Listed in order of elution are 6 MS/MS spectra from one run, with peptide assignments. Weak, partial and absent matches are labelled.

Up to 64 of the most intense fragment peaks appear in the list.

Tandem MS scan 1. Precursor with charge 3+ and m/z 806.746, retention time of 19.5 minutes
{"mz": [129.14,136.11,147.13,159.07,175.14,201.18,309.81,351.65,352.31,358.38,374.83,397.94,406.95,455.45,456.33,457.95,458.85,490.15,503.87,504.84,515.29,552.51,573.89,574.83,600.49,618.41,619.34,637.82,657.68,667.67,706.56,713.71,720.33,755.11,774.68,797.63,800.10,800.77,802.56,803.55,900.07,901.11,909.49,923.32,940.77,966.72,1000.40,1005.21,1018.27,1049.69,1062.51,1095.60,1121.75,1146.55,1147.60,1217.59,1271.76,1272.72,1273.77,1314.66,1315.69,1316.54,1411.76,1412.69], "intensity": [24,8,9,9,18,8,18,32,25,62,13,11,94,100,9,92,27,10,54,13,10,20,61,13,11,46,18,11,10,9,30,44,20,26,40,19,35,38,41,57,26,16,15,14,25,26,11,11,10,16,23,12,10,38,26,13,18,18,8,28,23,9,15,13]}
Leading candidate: SRVFQPPPPPPAPSGDGATEKER as its M+1 isotope [very strong, 99%]
Calculated mass: 2416.2135 Da
Bonds covered: 11 of 22
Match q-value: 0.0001
Observed mass: 2417.216 Da (M+1 peak)
Assignments: 175.14 (y1), 309.81 (b5++), 358.38 (b6++), 406.95 (b7++ or y12+++), 455.45 (b8++), 490.15 (b4), 503.87 (b9++ or y15+++), 552.51 (b10++), 573.89 (y11++), 618.41 (b5), 619.34 (b5 M+1), 657.68 (y13++), 706.56 (y14++), 755.11 (y15++), 800.77 (precursor-H2O+++), 803.55 (y16++), 909.49 (b8), 1049.69 (y10), 1146.55 (y11), 1147.60 (y11 M+1), 1217.59 (y12), 1271.76 (b12), 1314.66 (y13), 1315.69 (y13 M+1), 1411.76 (y14), 1412.69 (y14 M+1)

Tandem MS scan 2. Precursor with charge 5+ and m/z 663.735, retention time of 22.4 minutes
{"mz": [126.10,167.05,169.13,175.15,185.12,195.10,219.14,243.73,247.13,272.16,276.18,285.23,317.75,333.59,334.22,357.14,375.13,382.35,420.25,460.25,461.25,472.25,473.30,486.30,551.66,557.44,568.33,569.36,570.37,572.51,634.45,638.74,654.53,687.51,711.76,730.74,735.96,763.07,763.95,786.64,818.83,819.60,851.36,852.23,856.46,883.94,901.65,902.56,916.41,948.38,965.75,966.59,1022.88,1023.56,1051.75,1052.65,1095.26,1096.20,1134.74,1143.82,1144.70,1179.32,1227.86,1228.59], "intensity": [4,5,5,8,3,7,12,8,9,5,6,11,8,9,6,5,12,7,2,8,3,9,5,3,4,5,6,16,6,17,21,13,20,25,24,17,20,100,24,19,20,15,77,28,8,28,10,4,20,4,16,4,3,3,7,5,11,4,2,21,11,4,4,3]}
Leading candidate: VFQPPPPPPAPSGDGATEKERGPGGQQPPQHR as its M+1 isotope [weak, 55%]; alternatively VFQPPPPPPAPSGDGATEKERGPGGQQ(deam)PPQHR [very weak, 20%]; alternatively VFQPPPPPPAPSGDGATEKERGPGGQ(deam)QPPQHR [very weak, 15%]
Observed mass: 3313.639 Da (M+1 peak)
Assignments, taking the likeliest candidate: 175.15 (y1), 219.14 (a2), 247.13 (b2), 285.23 (b5++), 317.75 (y5++), 357.14 (b3-H2O), 375.13 (b3), 472.25 (b4), 569.36 (b5), 570.37 (b5 M+1), 634.45 (y5), 730.74 (y21+++), 763.07 (y22+++), 786.64 (y14++ or y23+++), 818.83 (y24+++), 901.65 (y16++), 948.38 (y28+++), 965.75 (y18++), 1051.75 (y20++), 1095.26 (y21++), 1134.74 (y22-H2O++), 1143.82 (y22++), 1179.32 (y23++), 1227.86 (y24++)

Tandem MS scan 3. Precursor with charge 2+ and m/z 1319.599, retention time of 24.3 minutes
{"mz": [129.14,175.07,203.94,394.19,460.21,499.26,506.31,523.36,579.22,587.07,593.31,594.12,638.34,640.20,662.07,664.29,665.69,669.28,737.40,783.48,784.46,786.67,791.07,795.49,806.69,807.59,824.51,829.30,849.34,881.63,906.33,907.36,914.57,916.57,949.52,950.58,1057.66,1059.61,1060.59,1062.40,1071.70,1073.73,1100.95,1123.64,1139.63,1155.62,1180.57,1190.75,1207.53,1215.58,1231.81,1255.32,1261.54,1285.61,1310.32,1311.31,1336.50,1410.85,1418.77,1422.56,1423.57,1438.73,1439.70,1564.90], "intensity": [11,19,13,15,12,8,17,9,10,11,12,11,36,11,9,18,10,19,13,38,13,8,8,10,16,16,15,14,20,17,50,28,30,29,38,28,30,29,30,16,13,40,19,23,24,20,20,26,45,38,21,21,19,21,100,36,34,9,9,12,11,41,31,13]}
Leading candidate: KKHEDGEEYVCPMELGQASGSSQK as its M+1 isotope [strong, 85%]
Calculated mass: 2636.1847 Da
Bonds covered: 9 of 23
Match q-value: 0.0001
Observed mass: 2637.183 Da (M+1 peak)
Assignments: 129.14 (y1-H2O), 394.19 (b3), 506.31 (y5 or b4-NH3), 523.36 (b4), 593.31 (y6), 638.34 (b5), 664.29 (y7), 824.51 (b7), 849.34 (y9), 1215.58 (b10), 1255.32 (y23++), 1310.32 (precursor-H2O++), 1422.56 (y14), 1423.57 (y14 M+1)

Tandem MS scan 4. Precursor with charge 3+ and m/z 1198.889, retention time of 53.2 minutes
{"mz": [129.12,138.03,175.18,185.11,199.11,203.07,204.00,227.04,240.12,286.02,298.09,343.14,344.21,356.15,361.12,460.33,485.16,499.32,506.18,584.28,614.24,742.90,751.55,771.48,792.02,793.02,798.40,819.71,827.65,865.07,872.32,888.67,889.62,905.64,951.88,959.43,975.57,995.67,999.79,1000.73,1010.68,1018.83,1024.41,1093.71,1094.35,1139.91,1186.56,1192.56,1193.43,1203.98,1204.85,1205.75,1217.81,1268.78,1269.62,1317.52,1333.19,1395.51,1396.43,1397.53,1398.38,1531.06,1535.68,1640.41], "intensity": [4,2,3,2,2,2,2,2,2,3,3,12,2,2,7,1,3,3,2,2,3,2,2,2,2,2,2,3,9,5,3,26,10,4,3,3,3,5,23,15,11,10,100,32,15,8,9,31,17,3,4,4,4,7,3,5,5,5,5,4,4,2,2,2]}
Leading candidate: TTIPEEEEEEEEEPIGVAVEEERFHQQGAPR as its M+1 isotope [strong, 90%]
Calculated mass: 3592.6441 Da
Bonds covered: 10 of 30
Observed mass: 3593.645 Da (M+1 peak)
Assignments: 185.11 (b2-H2O), 203.07 (b2), 298.09 (b3-H2O), 343.14 (y3), 827.65 (y14++), 905.64 (y16++), 1010.68 (y18++), 1093.71 (y28+++), 1139.91 (y20++), 1192.56 (precursor-H2O+++), 1203.98 (y21++), 1268.78 (y22++), 1333.19 (y23++)

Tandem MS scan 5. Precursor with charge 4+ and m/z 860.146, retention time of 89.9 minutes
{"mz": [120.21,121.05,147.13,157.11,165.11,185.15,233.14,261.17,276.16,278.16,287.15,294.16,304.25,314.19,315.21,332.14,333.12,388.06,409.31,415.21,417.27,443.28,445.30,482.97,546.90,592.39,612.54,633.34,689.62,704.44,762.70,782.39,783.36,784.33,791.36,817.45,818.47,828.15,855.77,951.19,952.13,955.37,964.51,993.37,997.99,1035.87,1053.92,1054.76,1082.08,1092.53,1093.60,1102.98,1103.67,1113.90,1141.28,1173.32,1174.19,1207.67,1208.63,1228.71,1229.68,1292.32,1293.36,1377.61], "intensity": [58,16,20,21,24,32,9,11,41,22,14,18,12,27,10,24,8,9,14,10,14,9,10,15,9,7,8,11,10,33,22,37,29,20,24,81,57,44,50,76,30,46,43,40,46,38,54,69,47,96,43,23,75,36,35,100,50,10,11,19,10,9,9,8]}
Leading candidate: FRCPEALFQ(deam)PSFLGM(ox)ESCGIHETTFNSIMK [weak, 50%]; alternatively FRCPEALFQPSFLGM(ox)ESCGIHETTFNSIMK as its M+1 isotope [very weak, 20%]
Either deamidation, or the instrument picked a heavier isotope.
Observed mass: 3436.555 Da
Assignments, taking the likeliest candidate: 120.21 (immonium F), 147.13 (y1), 261.17 (y2-NH3), 276.16 (a2), 278.16 (y2), 287.15 (b2-NH3), 304.25 (b2), 409.31 (b7++), 482.97 (b8++), 592.39 (y5), 633.34 (b5), 689.62 (y12++), 704.44 (b6), 782.39 (y21+++), 817.45 (b7), 855.77 (precursor-H2O++++), 951.19 (y17++), 964.51 (b8), 1173.32 (y21++), 1207.67 (y10), 1228.71 (y22-H2O++), 1377.61 (y12)

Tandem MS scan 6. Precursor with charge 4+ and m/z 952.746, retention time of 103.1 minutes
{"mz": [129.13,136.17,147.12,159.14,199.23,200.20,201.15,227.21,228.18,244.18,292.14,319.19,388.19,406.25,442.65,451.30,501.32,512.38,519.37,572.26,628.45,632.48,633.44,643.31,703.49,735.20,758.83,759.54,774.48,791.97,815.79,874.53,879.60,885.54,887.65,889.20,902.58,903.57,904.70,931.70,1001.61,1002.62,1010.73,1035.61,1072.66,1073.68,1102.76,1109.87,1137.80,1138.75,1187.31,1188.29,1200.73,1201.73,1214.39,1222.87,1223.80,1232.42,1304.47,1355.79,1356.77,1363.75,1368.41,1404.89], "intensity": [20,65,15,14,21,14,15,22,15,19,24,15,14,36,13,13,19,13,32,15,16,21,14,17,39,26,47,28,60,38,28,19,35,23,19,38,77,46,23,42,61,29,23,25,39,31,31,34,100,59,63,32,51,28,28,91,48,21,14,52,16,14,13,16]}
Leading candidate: LLQDFFNGKELNKSINPDEAVAYGAAVQAAILSGDK as its M+1 isotope [moderate, 70%]; alternatively LLQDFFN(deam)GKELNKSINPDEAVAYGAAVQAAILSGDK [very weak, 10%]
Either deamidation, or the instrument picked a heavier isotope.
Observed mass: 3806.955 Da (M+1 peak)
Assignments, taking the likeliest candidate: 129.13 (y1-H2O), 136.17 (immonium Y), 147.12 (y1), 199.23 (a2), 227.21 (b2), 244.18 (y2-H2O), 319.19 (y3), 388.19 (y4-H2O), 406.25 (y4), 501.32 (y5-H2O or y10++), 519.37 (y5), 632.48 (y6), 703.49 (y7), 735.20 (b19+++), 758.83 (b20+++), 774.48 (y8), 791.97 (b21+++), 815.79 (b22+++), 874.53 (b15++), 885.54 (y9-NH3), 889.20 (b24+++), 902.58 (y9), 903.57 (y9 M+1), 931.70 (b16++), 1001.61 (y10), 1002.62 (y10 M+1), 1035.61 (a9 or b29+++), 1072.66 (y11), 1073.68 (y11 M+1), 1137.80 (b20++), 1187.31 (b21++), 1200.73 (y13), 1201.73 (y13 M+1), 1222.87 (b22++), 1232.42 (y35+++), 1304.47 (b23++), 1363.75 (y14), 1368.41 (b25++)

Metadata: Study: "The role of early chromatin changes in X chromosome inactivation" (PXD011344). Sample organism: Mus musculus. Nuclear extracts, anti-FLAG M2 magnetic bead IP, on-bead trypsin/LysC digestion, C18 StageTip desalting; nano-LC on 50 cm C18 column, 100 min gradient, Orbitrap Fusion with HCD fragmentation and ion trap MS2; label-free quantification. Experimental condition: strain: TX1072 female embryonic stem cell line or derived clone; material: embryonic stem cell nuclear extract; extract: anti-FLAG immunoprecipitation, on-bead digest. Digestion: trypsin. These are HCD spectra acquired on Orbitrap Fusion. Expect fragment mass errors of up to 0.5 m/z.